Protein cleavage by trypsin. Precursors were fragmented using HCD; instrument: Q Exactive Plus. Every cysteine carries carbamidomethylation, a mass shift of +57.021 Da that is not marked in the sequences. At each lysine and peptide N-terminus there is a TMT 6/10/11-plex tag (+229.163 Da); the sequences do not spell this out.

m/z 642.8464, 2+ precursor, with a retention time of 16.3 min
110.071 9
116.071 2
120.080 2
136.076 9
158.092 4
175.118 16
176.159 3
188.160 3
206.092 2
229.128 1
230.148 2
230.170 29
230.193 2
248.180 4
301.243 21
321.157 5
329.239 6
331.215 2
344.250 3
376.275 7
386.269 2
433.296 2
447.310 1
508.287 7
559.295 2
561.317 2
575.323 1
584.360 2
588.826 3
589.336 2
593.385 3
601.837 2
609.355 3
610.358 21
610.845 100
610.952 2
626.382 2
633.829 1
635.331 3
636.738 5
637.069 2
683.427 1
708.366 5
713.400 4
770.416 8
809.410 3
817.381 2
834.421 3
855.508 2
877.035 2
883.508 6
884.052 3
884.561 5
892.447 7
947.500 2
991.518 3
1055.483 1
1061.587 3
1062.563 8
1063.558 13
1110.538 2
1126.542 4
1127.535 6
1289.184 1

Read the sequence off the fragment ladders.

Precursor m/z 642.8464 at 2+ works out to 1283.678 Da neutral mass.

y ladder, read from the C-terminal end, beginning with water plus a proton (19.018):
y1 175.118: +156.100 = R
y 508.287: +333.169 = residues left unassigned
y 708.366: +200.079 = a gap that may be A + E (this step gives no order)
y 809.410: +101.044 = T
Remainder from the last y ion to MH+: 475.28 = a gap that may be M(+15.99) + V, after taking off the terminal +229.16 (this step gives no order)

b ladder, starting at 1.007 for a proton, read from the N-terminus:
b1 329.239: +328.232 = V with the terminal +229.16
b 834.421: +505.182 = residues left unassigned
b 947.500: +113.079 = L/I
What remains between the final b ion and the whole peptide (MH+, less water)? 319.17 = a gap that may be R + Y (this step gives no order)

Given the precursor mass, the b ion at 329.239 and the y ion at 809.410 break bonds that are 147.04 apart: M(+15.99)
Given the precursor mass, the b ion at 834.421 and the y ion at 508.287 break bonds that are 57.02 apart: G
Given the precursor mass, the b ion at 947.500 and the y ion at 175.118 break bonds that are 163.07 apart: Y

What the steps support is VM(ox)T(200.079 Da)GLYR; they leave the rest open. I and L are not distinguished.

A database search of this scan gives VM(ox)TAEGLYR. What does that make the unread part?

200.079 = AE (calculated 200.080)
The peptide's calculated mass is 1283.675 Da.

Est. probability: 99%
Fragment matches: 136.08: imm(Y); 158.09: y(1)-17; 175.12: y(1); 230.17: cleaved tag; 301.24: a(1); 321.16: y(2)-17; 329.24: b(1); 508.29: y(4); 584.36: b(4)-64; 610.85: p-64^2+; 708.37: y(6); 713.40: b(5)-64; 809.41: y(7); 834.42: b(6); 883.51: b(7)-64; 892.45: y(8)-64; 947.50: b(7)